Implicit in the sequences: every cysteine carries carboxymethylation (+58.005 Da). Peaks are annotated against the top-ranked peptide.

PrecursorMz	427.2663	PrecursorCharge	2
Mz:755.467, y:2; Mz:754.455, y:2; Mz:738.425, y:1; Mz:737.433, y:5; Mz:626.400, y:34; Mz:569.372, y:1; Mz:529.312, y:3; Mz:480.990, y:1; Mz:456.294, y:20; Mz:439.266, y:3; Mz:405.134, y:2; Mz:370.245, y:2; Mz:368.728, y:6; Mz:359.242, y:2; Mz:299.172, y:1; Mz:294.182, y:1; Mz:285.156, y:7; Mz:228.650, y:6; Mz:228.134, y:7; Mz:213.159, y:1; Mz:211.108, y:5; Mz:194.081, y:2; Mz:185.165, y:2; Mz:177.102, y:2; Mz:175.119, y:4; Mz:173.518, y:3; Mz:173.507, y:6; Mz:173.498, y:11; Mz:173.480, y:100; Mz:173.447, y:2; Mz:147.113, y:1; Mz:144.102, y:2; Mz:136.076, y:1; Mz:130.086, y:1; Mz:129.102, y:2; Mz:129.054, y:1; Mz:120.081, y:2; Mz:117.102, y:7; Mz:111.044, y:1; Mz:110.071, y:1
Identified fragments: 175.119 y1 | 359.242 y3 | 456.294 y4 | 228.650 y4^2+ | 569.372 y5 | 626.400 y6 | 754.455 y7 | 228.134 b2 | 285.156 b3 | 439.266 y4-NH3 | 737.433 y7-NH3 | 211.108 b2-NH3 | 299.172 int QGL
Suggested sequence: VQGLPALR - secure, 99%
PTMs: none | Chemical formula: C38H68N12O10 | Monoisotopic mass: 852.5181 Da | Error: -0.1 ppm | Bonds covered: 6 of 7 | Observed mass: 852.518 Da

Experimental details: Source organism: Sus scrofa. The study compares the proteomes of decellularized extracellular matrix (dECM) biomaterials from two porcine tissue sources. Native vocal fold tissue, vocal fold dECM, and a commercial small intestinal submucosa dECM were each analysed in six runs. Conditions of this sample: material: small intestinal submucosa; treatment: decellularized (commercial). Digest: trypsin. Spectra were acquired on Orbitrap Fusion.